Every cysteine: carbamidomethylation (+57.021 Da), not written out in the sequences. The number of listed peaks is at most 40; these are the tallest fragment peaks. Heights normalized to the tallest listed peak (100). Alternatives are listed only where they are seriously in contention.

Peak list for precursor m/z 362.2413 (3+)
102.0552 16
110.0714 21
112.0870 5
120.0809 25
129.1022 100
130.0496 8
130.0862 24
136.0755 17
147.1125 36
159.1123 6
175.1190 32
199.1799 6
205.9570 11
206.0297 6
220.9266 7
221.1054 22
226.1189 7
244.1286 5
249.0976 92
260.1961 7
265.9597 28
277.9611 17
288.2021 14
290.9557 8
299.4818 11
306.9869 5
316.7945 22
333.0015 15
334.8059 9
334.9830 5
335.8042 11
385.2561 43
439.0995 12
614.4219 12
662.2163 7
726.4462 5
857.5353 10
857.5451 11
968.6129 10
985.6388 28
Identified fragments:
- 147.1125: y1+
- 260.1961: y2+
- 614.4219: y5+
- 857.5451: y7+
- 985.6388: y8+
- 129.1022: y1-H2O+
- 130.0862: y1-NH3+
- 968.6129: y8-NH3+
Sequence: VKDKIQLIK, very high, 99%
Calculated monoisotopic mass: 1083.7016 Da; Matched intensity: 31%; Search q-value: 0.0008; Species: Mus musculus; Order not fixed by the main ion series: D3-K4, I5-L7

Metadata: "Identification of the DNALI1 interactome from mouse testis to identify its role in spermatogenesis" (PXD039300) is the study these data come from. The sample is from Mus musculus. Conditions of this sample: material: testis; genotype: Dnali1 knockout; treatment: anti-DNALI1 immunoprecipitation; extract: anti-DNALI1 immunoprecipitate; method: Orbitrap Fusion HCD DDA. The protease here was trypsin. These are deconvoluted peaks, so an ion of higher charge, the precursor included, can appear at its 1+ m/z.